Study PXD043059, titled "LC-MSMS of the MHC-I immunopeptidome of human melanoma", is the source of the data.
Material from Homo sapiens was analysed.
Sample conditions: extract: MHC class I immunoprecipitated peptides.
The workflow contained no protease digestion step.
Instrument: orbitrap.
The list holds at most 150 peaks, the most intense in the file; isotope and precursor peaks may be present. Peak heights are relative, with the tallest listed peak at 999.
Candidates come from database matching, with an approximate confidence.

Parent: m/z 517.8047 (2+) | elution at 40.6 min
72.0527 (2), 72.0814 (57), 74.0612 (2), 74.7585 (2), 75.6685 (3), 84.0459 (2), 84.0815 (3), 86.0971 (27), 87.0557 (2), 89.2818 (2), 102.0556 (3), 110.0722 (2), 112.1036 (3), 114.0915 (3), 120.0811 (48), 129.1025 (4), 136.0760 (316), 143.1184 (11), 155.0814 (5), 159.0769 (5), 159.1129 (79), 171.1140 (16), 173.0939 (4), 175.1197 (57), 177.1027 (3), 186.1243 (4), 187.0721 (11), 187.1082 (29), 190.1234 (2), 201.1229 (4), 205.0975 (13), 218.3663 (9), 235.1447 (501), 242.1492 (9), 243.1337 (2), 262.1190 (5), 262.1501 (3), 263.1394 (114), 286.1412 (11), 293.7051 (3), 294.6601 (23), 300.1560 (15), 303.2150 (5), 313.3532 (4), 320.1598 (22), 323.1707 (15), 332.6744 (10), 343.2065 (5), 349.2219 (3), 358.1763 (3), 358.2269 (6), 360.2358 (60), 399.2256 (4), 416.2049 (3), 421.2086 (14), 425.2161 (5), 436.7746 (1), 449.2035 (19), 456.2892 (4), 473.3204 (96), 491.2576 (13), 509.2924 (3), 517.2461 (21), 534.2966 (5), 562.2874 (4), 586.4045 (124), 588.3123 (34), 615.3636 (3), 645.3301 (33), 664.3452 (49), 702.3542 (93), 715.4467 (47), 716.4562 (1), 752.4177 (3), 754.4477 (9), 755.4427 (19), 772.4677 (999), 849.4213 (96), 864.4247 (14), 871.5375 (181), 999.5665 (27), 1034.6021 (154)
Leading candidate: YVGEIIGKR (high, 99%)
Modified residues: none
Chemical formula: C47H79N13O13
Calculated monoisotopic mass: 1033.5920 Da
Bond coverage: 8 of 8
Protein: ATP synthase F(0) complex subunit g, mitochondrial (ATP5MG, O75964)
Ions assigned:
- imm. V, 72.0814
- imm. E-18, 84.0459
- imm. K-17, 84.0815
- imm. L/I, 86.0971
- imm. E, 102.0556
- imm. Y, 136.0760
- int. IG-28, 143.1184
- int. GE-28, 159.0769
- int. IG, 171.1140
- y1, 175.1197
- int. GK, 186.1243
- int. GE, 187.0721
- a2, 235.1447
- int. EI, 243.1337
- b2, 263.1394
- int. VGE, 286.1412
- y5^2, 293.7051
- int. GEI, 300.1560
- y2, 303.2150
- b3, 320.1598
- y3-17, 343.2065
- y6-18^2, 349.2219
- y6^2, 358.2269
- y3, 360.2358
- int. VGEI, 399.2256
- a4, 421.2086
- b4, 449.2035
- y4-17, 456.2892
- y4, 473.3204
- precursor-17^2, 509.2924
- a5, 534.2966
- b5, 562.2874
- y5, 586.4045
- y6, 715.4467
- y6 iso1, 716.4562
- y7-17, 755.4427
- y7, 772.4677
- y8, 871.5375
- precursor, 1034.6021